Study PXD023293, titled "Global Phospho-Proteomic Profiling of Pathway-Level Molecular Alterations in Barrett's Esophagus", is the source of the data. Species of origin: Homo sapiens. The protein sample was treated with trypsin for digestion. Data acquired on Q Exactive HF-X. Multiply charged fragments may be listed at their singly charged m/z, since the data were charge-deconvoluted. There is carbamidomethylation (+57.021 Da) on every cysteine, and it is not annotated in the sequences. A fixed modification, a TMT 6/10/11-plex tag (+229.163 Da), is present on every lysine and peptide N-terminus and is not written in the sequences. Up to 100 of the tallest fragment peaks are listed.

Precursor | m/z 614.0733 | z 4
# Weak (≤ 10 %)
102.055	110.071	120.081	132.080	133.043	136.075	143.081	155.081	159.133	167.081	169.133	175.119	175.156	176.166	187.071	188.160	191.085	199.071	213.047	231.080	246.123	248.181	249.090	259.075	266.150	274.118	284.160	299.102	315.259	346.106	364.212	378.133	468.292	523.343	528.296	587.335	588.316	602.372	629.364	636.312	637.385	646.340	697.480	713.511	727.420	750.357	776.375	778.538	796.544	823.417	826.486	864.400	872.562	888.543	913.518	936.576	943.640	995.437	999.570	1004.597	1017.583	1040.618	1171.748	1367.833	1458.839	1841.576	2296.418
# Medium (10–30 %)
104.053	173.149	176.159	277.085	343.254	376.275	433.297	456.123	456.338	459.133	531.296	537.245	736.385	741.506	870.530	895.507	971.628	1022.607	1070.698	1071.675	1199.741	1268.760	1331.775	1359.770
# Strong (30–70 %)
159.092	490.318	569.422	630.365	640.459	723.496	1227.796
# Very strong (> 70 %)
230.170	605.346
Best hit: DGKLVVECVMNNVTCTR, probability 90%
Modified residues: only the fixed ones; Calculated mass: 2452.2642 Da; Mass error: -0.0 ppm; Bond coverage: 11 of 16; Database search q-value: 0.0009; Source protein: Fatty acid-binding protein 5 (FABP5, Q01469); Measured neutral mass: 2452.264 Da
Identified fragments:
102.055,imm(E)
104.053,imm(M)
133.043,imm(C(cam))
175.119,y1
230.170,whole tag
537.245,y4
636.312,y5
750.357,y6
864.400,y7
872.562,b4
943.640,a5
971.628,b5
995.437,y8
1070.698,b6
1171.748,a7
1199.741,b7
1331.775,a8
1359.770,b8
1458.839,b9